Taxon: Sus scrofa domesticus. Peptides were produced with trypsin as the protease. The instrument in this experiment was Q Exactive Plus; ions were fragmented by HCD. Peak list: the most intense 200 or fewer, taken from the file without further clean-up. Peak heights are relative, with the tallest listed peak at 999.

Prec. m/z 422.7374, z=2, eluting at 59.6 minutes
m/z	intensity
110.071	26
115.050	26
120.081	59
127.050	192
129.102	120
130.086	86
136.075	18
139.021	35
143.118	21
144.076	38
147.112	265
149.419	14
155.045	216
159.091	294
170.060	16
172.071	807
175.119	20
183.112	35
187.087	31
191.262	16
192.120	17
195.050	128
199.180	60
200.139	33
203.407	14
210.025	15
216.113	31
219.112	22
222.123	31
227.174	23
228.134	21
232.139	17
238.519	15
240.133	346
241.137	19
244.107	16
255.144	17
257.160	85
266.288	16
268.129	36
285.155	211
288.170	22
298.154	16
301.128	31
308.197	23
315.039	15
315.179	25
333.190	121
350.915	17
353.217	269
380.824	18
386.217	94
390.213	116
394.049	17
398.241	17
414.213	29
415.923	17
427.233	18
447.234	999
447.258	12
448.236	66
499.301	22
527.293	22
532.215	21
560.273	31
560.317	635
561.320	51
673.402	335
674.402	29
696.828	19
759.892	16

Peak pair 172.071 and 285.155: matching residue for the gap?
Measured gap 113.084 versus residue mass 113.084: a match to leucine or isoleucine (L/I).

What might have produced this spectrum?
{"GNLLGGWK": "firm, 99%"}

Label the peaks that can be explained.
115.05 (GG internal), 129.10 (y(1)-H2O), 130.09 (y(1)-NH3), 144.08 (a(2)), 147.11 (y(1)), 155.05 (b(2)-NH3), 159.09 (Imm-W), 172.07 (b(2)), 199.18 (LL-CO internal), 200.14 (NL-CO internal), 216.11 (GW-CO internal), 227.17 (LL internal), 228.13 (NL internal), 244.11 (GW internal), 257.16 (a(3)), 268.13 (b(3)-NH3), 285.16 (b(3)), 301.13 (GGW internal), 315.18 (y(2)-H2O), 333.19 (y(2)), 390.21 (y(3)), 398.24 (b(4)), 414.21 (LGGW internal), 447.23 (y(4)), 448.24 (y(4) isotope), 560.32 (y(5)), 561.32 (y(5) isotope), 673.40 (y(6)), 674.40 (y(6) isotope)

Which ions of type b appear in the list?
b2, b3 and b4.

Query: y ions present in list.
y1, y2, y3, y4, y5 and y6.

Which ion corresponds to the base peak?
The peak at m/z 447.234 is the ion y(4), which here means the last 4 residues (GGWK), charge 1+.

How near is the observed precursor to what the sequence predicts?
The mass error is 0.0 ppm, as the calculated m/z is 422.7374.